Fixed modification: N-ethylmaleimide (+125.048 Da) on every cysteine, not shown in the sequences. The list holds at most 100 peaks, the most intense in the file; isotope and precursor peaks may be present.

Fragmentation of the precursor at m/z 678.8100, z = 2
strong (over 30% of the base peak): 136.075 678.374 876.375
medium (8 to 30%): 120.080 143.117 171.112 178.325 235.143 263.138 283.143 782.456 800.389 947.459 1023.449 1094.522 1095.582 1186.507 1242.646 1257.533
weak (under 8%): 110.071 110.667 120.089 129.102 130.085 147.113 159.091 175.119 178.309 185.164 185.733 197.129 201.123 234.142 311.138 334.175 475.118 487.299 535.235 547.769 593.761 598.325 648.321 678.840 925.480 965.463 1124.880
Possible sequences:
  VAYFCLDADSK, very high
PTMs: only the fixed ones | Formula: C61H89N13O20S | Theoretical neutral mass: 1355.6068 Da | Precursor error: -1.0 ppm | Intensity explained: 43% | Measured neutral mass: 1355.605 Da | Residues the ladder does not order: D7-D9
Fragment assignments:
m/z 876.375: y7
m/z 136.075: Y immonium
m/z 1186.507: y9
m/z 1023.449: y8
m/z 120.080: F immonium
m/z 143.117: a2
m/z 283.143: int YF-CO
m/z 1257.533: y10
m/z 171.112: b2
m/z 311.138: int YF
m/z 234.142: y2
m/z 593.761: y9++
m/z 648.321: y6
m/z 535.235: y5
m/z 129.102: y1-H2O
m/z 334.175: b3
m/z 147.113: y1
m/z 130.085: y1-NH3

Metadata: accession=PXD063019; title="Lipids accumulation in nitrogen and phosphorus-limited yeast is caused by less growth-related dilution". The study covers Yarrowia lipolytica and Rhodotorula toruloides. Conditions of this sample: strain: IFO0880; material: cells; method: label-free data-dependent acquisition, Orbitrap Fusion Lumos. Enzymatic digestion was performed using trypsin. Fragmented by HCD.